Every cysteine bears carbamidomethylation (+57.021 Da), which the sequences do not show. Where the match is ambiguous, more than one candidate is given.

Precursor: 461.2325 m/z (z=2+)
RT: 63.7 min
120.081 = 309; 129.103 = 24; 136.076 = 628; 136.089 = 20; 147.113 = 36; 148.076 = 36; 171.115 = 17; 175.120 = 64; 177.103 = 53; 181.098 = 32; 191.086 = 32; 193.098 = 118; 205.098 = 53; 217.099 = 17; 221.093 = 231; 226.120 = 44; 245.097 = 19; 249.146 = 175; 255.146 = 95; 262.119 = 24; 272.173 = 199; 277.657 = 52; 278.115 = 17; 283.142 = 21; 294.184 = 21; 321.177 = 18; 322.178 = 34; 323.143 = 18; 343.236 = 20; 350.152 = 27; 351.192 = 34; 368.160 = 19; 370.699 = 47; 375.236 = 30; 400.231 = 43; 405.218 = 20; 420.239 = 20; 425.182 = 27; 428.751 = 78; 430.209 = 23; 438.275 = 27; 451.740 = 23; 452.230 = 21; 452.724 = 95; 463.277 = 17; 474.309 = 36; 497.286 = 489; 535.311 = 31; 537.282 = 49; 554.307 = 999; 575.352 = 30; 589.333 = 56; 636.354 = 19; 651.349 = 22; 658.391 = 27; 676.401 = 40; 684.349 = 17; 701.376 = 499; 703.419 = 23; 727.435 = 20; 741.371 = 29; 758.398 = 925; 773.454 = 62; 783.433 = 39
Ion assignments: 120.081 [F immonium]; 136.076 [Y immonium]; 175.120 [y1]; 177.103 [internal-GF-28]; 193.098 [a2]; 205.098 [internal-GF]; 221.093 [b2]; 226.120 [internal-PQ]; 249.146 [y4^2]; 255.146 [y2-17]; 262.119 [internal-GFG]; 272.173 [y2]; 277.657 [y5^2]; 283.142 [internal-GPQ]; 350.152 [b3-18]; 351.192 [y6^2]; 368.160 [b3]; 400.231 [y3]; 425.182 [b4]; 430.209 [internal-FGPQ]; 452.230 [precursor-18^2]; 452.724 [precursor-17^2]; 497.286 [y4]; 537.282 [y5-17]; 554.307 [y5]; 684.349 [y6-17]; 701.376 [y6]; 741.371 [y7-17]; 758.398 [y7]
Proposed sequence: YGFGPQPR
Probability: 99%
Modifications: none | Calculated monoisotopic mass: 920.4505 Da | Precursor error: -0.0 ppm | Bond coverage: 7 of 7 | Protein match: Neuropeptide-like peptide 36 (C24A3.2, Q18124) | Residues: 52-59 | Precursor neutral mass: 920.450 Da | Order taken from the database: none

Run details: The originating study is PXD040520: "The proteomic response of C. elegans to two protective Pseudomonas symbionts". The sample was taken from Caenorhabditis elegans. Experimental condition: material: whole body; genotype: wild type; treatment: Pseudomonas lurida MYb11; time: 12 h post L4 (young adult); medium: peptone-free medium plates. The enzyme used for digestion was trypsin. Spectra were acquired by HCD fragmentation; the instrument was Orbitrap Fusion Lumos.